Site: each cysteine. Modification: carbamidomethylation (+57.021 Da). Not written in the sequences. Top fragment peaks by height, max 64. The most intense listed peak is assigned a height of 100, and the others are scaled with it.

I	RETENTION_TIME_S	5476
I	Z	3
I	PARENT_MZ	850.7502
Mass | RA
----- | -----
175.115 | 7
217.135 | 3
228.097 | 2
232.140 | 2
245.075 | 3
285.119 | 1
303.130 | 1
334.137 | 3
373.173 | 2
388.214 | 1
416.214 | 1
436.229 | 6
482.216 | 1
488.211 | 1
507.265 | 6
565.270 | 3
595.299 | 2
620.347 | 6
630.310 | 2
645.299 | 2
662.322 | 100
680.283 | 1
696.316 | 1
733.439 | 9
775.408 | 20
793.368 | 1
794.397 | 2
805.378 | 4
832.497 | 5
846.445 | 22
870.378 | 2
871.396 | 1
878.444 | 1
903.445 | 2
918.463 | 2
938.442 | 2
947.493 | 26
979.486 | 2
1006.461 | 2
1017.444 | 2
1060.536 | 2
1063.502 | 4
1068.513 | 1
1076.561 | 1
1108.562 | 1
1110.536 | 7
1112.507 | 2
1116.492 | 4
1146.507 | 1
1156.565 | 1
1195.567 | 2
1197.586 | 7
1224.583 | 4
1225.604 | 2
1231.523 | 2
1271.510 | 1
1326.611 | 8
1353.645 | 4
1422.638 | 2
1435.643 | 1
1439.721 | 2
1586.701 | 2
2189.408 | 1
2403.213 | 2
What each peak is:
* 565.270 = y4
* 662.322 = y5
* 775.408 = y6
* 388.214 = y6 2+
* 846.445 = y7
* 947.493 = y8
* 1110.536 = y9
* 1197.586 = y10
* 1326.611 = y11
* 1439.721 = y12
* 303.130 = b4
* 416.214 = b5
* 630.310 = b7
* 1224.583 = b12
* 1353.645 = b13
* 645.299 = y5-NH3
* 228.097 = b3-H2O
* 285.119 = b4-H2O
* 793.368 = b15-H2O 2+
* 373.173 = int(SGLD)
* 482.216 = int(LCHA)
* 488.211 = int(PFNE)
Peptide: ASSGLDVLCHALESYTAIPFNER 0.99
Intensity explained: 67%
Bonds covered: 12 of 22
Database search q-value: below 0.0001
Protein: hydroxyacid-oxoacid transhydrogenase (SMACR_00662, A0A8S8ZY61)
Measured neutral mass: 2549.229 Da

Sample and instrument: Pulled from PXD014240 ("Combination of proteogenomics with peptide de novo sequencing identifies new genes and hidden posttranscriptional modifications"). Derived from Sordaria macrospora. The proteins were cleaved with trypsin.